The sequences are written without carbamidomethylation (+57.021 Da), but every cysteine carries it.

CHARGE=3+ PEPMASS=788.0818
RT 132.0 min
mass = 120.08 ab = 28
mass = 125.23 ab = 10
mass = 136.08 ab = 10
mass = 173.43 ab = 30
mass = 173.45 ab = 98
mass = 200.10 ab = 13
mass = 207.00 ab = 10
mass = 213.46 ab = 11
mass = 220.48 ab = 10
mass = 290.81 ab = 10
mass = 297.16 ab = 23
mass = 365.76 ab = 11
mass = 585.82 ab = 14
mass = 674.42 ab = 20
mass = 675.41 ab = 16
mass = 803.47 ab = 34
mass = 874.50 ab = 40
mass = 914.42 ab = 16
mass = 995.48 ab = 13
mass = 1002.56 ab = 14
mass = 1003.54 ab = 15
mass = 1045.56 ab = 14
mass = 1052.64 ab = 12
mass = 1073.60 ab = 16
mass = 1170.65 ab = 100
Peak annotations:
immonium F: 120.08
b2: 200.10
PAQ internal: 297.16
y11++: 585.82
y6: 674.42
y7: 803.47
y8: 874.50
b10-H2O: 914.42
y9: 1002.56
y10: 1073.60
y11: 1170.65
First choice: AQEASLSTGSFLPAQAESVSLIR, good, 90%
Precursor mass error: +2.5 ppm
From protein: Centriolar coiled-coil protein of 110 kDa (Ccp110, Q7TSH4)
Location: 15-37
Protein's organism: Mus musculus
Measured neutral mass: 2361.224 Da

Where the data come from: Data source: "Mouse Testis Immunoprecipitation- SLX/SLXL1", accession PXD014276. This one is from Mus musculus. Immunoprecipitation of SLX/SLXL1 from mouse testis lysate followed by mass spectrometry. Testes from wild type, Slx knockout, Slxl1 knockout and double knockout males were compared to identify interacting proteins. Recorded for this sample: material: testis lysate; treatment: SLX/SLXL1 antibody immunoprecipitation. Proteins were digested with trypsin. Method used for fragmentation: HCD.